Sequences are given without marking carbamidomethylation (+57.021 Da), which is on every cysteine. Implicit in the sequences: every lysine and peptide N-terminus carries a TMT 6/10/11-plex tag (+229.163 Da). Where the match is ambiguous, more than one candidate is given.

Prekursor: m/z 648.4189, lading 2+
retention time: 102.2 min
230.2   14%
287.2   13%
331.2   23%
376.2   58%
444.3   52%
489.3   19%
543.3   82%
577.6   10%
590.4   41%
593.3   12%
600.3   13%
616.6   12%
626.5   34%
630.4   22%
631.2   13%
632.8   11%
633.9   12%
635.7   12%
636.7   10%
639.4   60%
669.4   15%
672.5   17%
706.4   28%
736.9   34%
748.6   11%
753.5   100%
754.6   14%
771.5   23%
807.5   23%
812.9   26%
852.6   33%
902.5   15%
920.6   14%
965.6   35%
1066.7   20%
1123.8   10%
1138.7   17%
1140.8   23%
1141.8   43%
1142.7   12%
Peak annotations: 376.2: y1, 489.3: y2, 590.4: y3, 852.6: y5, 965.6: y6, 331.2: b1, 444.3: b2, 706.4: b4, 807.5: b5, 920.6: b6, 902.5: b6-H2O, 639.4: precursor-H2O^2+
Top hit: TIYVTLK (prob. 0.65); or TIVYTLK (prob. 0.30)
These differ by one swap of neighbours.
Measured neutral mass: 1294.823 Da

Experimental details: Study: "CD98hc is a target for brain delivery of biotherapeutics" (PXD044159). Sampled organism(s): Homo sapiens. The proteins underwent trypsin digestion. These are CID spectra acquired on Orbitrap Fusion. The fragment scans are low resolution (about ±0.5 m/z).